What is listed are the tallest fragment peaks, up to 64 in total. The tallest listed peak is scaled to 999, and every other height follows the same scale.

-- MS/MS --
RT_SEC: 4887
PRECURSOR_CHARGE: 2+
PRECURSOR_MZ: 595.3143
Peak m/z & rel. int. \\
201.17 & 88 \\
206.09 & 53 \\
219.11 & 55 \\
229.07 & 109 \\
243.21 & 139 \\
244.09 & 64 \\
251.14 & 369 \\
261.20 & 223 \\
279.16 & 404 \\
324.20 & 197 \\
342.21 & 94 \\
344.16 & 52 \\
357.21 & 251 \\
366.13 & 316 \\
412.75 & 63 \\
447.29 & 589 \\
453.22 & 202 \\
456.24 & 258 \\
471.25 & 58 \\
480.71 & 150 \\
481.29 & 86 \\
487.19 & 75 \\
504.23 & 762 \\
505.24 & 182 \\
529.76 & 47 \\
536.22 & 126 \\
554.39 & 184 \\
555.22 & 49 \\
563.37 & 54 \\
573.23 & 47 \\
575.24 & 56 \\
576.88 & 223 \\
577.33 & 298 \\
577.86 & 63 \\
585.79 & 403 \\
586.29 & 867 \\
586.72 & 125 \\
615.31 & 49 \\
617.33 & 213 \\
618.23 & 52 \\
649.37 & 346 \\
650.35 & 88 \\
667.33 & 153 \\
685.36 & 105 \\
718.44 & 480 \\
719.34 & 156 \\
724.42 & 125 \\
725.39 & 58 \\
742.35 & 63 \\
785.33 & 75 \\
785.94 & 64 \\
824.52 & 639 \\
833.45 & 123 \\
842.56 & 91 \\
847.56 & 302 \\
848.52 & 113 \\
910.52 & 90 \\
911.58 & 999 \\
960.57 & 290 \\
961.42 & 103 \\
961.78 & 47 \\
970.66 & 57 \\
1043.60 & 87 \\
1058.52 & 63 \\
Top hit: EVLETLGWNK selected as M+1 (90%) or MFSPEQIPIK (5%)
More than one peptide fits the precursor and some of the fragments.
Chemical formula: C54H85N13O17
Share of listed intensity explained: 51%
Cleavages seen: 7 of 9
Fragment assignments, assuming the first: p-H2O++ 586.29 | y4 504.23 | y3 447.29 | y6 718.44 | y7 847.56 | y8 960.57 | y2 261.20 | y5 617.33 | b4-H2O 453.22 | b3-H2O 324.20 | b5-H2O 554.39 | y4 iso1 505.24 | y6 iso1 719.34 | b6-H2O 667.33 | y8++ 480.71 | y2-H2O 243.21 | b7-H2O 724.42 | y7 iso1 848.52 | b2 229.07 | b6 685.36 | y8 iso1 961.42 | b3 342.21 | b8-H2O 910.52 | a2 201.17 | y4-NH3 487.19 | b7 742.35 | b4 471.25 | b7-H2O iso1 725.39 | y5 iso1 618.23 | b5-H2O iso1 555.22

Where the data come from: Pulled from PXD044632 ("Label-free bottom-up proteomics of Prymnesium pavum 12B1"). Sample organism: Prymnesium parvum. Digestion enzyme: trypsin. Which instrument and fragmentation? Orbitrap Fusion and CID. The fragment scans are low resolution (about ±0.5 m/z).